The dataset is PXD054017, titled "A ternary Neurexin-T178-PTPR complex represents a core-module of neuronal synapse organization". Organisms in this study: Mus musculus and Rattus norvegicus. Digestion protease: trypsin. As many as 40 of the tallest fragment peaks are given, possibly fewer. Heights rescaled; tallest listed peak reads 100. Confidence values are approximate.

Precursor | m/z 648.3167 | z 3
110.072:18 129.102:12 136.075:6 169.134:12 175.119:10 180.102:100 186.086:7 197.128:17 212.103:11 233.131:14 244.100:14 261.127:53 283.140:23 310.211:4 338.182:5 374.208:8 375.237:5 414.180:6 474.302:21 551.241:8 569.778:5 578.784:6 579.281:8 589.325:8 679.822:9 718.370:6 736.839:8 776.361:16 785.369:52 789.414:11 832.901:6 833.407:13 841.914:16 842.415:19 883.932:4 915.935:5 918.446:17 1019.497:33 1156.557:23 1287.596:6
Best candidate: IM[Oxidation]LPNAMHTEAEDVSLR
Chance of being right: 99%
Lower-ranked matches: none
Modified residues: oxidation on M2 | Elemental formula: C81H135N23O28S2 | Share of listed intensity explained: 75% | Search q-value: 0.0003 | Observed mass: 1941.928 Da
Peak identities: 175.119 y1, 375.237 y3, 474.302 y4, 589.325 y5, 718.370 y6, 789.414 y7, 918.446 y8, 1019.497 y9, 1156.557 y10, 578.784 y10++, 1287.596 y11, 679.822 y12++, 736.839 y13++, 785.369 y14++, 841.914 y15++, 261.127 b2, 374.208 b3, 569.778 y10-H2O++, 776.361 y14-H2O++, 832.901 y15-H2O++, 833.407 y15-NH3++, 197.128 b2-CH4SO, 310.211 b3-CH4SO, 233.131 a2, 186.086 int NA, 212.103 int PN, 283.140 int PNA, 414.180 int PNAM, 551.241 int PNAMH, 110.072 immonium H, 579.281 y10++ M+1, 842.415 y15++ M+1